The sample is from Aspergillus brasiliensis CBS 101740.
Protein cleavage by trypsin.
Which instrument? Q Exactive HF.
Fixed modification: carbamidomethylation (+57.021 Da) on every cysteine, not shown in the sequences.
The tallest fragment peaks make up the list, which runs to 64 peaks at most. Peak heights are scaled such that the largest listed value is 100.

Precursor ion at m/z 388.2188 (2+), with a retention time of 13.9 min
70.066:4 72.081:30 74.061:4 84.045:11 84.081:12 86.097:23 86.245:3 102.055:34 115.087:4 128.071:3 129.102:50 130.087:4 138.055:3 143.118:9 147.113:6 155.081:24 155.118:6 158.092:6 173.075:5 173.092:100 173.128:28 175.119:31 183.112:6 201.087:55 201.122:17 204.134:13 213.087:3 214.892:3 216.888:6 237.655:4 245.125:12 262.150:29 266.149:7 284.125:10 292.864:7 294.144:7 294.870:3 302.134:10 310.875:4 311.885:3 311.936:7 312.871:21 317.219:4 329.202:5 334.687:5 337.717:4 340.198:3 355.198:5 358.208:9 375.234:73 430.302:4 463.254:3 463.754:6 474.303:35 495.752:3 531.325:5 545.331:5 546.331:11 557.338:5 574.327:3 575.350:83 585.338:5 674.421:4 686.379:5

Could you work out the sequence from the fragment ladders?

Given a precursor m/z of 388.2188 and a charge of 2+, the neutral mass equals 774.423 Da.

The y series goes from the C-terminus, and its starting value is water plus a proton (19.018):
y1 175.119: +156.101 = R
y2 262.150: +87.031 = S
y3 375.234: +113.084 = L/I
y4 474.303: +99.069 = V
y5 575.350: +101.047 = T
Subtract the last y ion from the whole peptide (MH+): 200.08 = a gap, perhaps A + E

b ladder, starting at 1.007 for a proton, read from the N-terminus:
b2 201.087: +200.080 = a gap, perhaps A + E
b3 302.134: +101.047 = T

Result: [200.080 Da]TVLSR, incomplete where a mass is shown. L is written for L/I.

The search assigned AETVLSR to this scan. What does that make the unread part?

- AE: calculated 200.080, observed 200.080
Total: 774.424 Da calculated, 774.423 Da from the precursor.

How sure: high, 98%
Peak assignments:
72.081: V immonium
74.061: T immonium
84.045: E-H2O immonium
86.097: L/I immonium
102.055: E immonium
158.092: y1-NH3
173.092: a2
173.128: internal TV-CO
175.119: y1
183.112: internal TV-H2O
201.087: b2
201.122: internal TV
237.655: y4++
245.125: y2-NH3
262.150: y2
284.125: b3-H2O
302.134: b3
358.208: y3-NH3
375.234: y3
474.303: y4
557.338: y5-H2O
575.350: y5
686.379: y6-H2O